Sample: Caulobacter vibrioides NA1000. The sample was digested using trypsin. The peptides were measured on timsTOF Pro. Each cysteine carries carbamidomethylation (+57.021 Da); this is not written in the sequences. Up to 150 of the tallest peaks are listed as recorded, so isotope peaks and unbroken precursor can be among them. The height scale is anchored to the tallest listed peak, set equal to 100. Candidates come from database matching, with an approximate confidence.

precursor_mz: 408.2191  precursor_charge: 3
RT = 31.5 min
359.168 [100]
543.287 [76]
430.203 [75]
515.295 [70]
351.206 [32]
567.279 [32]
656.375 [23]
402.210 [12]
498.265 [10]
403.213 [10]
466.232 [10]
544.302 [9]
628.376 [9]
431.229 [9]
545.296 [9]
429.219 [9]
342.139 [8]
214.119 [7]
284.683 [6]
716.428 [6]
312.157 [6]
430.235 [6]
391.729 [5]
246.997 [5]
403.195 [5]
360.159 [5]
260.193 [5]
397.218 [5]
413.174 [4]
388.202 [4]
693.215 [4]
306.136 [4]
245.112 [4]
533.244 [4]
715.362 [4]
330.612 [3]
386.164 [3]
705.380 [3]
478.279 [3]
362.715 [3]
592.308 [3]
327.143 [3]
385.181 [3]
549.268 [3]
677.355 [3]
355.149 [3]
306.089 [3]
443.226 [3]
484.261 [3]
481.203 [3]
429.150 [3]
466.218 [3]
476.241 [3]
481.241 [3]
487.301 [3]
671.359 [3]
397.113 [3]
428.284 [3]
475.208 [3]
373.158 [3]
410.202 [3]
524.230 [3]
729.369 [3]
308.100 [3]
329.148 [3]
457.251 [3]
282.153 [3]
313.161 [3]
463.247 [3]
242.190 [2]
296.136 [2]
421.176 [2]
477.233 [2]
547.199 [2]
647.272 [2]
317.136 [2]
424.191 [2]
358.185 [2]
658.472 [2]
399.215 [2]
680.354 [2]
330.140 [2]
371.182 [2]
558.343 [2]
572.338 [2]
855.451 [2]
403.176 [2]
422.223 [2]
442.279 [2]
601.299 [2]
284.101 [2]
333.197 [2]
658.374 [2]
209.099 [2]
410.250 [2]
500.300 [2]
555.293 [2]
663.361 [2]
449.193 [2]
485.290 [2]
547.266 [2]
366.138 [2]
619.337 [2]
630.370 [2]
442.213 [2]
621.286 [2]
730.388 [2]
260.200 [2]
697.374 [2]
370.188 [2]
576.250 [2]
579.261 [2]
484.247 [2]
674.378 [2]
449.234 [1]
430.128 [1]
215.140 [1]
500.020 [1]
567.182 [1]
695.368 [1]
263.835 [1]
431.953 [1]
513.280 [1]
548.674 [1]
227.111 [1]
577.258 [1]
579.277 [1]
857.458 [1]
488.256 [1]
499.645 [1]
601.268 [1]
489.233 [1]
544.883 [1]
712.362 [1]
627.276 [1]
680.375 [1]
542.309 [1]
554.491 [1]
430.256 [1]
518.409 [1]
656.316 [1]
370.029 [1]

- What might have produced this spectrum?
  * SRDALLTDFGK [99%]

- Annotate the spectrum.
  215.140 int. LT; 227.111 b2-NH3+; 342.139 b3-NH3+; 351.206 y3+; 359.168 b3+; 402.210 precursor-H2O+++; 413.174 b4-NH3+; 421.176 int. TDFG; 430.203 b4+; 466.232 y4+; 477.233 int. LTDF; 515.295 a5+; 543.287 b5+; 549.268 y5-H2O+; 567.279 y5+; 628.376 a6+; 656.375 b6+; 680.354 y6+

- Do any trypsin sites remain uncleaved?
  It contains 1, located after R2.

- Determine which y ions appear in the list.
  y3, y4, y5 and y6.